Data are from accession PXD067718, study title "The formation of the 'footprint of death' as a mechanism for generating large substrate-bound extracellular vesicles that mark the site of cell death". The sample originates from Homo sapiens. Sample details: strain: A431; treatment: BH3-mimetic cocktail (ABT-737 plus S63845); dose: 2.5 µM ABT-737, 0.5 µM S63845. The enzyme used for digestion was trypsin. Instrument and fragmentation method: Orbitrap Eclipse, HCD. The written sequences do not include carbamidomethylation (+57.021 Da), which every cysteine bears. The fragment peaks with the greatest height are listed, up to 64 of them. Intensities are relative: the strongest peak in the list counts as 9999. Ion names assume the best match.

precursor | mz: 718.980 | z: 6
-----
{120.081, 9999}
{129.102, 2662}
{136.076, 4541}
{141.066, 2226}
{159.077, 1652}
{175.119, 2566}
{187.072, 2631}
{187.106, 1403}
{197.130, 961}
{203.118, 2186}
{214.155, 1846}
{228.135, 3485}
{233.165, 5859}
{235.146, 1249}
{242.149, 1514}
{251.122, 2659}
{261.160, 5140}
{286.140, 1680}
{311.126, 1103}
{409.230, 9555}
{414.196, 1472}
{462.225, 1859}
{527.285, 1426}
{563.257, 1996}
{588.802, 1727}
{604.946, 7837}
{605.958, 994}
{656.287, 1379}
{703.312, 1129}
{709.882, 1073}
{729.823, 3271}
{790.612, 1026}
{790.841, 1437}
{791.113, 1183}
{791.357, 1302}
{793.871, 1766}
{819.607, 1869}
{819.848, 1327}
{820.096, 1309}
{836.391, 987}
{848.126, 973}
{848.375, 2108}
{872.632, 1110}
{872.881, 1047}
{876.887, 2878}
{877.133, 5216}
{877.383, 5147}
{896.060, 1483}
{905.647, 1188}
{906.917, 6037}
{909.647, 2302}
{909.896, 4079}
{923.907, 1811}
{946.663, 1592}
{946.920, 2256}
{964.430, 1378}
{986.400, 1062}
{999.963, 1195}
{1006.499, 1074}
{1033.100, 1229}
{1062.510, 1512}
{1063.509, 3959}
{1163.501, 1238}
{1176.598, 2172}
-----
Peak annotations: 120.081: immonium F, 409.230: y3, 604.946: y15^3+, 906.917: y15^2+, 233.165: LF-CO internal, 261.160: LF internal, 136.076: immonium Y, 228.135: VQ internal, 729.823: y12^2+, 187.072: b2, 175.119: y1, 563.257: y9^2+, 462.225: y7^2+, 214.155: QL-CO internal, 793.871: y13^2+, 286.140: b3, 159.077: a2, 242.149: QL internal, 414.196: b4, 527.285: b5, 656.287: y11^2+, 964.430: y16^2+
Top candidate: ADVQLFMDDDSYSHHSGLEYADPEKFADSDQDRDPHR (strong)
Explained intensity: 51%
Bond coverage: 13 of 36
From protein: Caveolin-2 (CAV2, P51636)
Location: 8-44
Residues whose order the peaks leave open: A1-D2, F6-A21, P23-E24, A27-D28, S29-D30, Q31-D34, P35-H36